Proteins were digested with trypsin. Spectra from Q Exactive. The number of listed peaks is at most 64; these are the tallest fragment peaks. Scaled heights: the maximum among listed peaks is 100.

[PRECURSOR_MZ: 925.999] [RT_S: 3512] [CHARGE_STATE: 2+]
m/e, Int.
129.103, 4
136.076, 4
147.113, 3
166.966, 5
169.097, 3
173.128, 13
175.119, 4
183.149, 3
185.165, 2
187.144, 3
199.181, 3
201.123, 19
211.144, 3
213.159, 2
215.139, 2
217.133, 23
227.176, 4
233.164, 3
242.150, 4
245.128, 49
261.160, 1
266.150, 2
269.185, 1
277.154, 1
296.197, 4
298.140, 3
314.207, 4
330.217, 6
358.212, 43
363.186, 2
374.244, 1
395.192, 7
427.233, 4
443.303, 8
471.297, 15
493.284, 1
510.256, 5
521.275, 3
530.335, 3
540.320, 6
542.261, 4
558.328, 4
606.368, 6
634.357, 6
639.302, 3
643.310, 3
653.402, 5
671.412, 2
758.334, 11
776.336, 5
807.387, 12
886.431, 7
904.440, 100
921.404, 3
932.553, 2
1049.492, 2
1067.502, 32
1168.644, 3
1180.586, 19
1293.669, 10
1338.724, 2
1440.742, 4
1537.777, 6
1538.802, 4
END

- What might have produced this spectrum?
  #1 SLLPFIIYPPAEFTDK [0.99]

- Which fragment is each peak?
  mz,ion
129.103,y1-H2O+
136.076,immonium Y
147.113,y1+
169.097,int. PA
173.128,a2+
183.149,int. LP-CO
199.181,int. LL-CO
201.123,b2+
211.144,int. LP
217.133,int. PF-CO
227.176,int. LL
233.164,int. FI-CO
245.128,int. PF
261.160,int. FI
266.150,int. PPA
277.154,int. IY
296.197,b3-H2O+
298.140,int. PAE
314.207,b3+
358.212,int. LPF
363.186,y3+
374.244,int. FII
395.192,int. PPAE
471.297,int. LLPF
510.256,y4+
530.335,a5+
540.320,b5-H2O+
542.261,int. PPAEF
558.328,b5+
634.357,int. PFIIY
639.302,y5+
643.310,int. PPAEFT
653.402,b6-H2O+
671.412,b6+
807.387,y7+
886.431,y8-H2O+
904.440,y8+
1049.492,y9-H2O+
1067.502,y9+
1180.586,y10+
1293.669,y11+
1440.742,y12+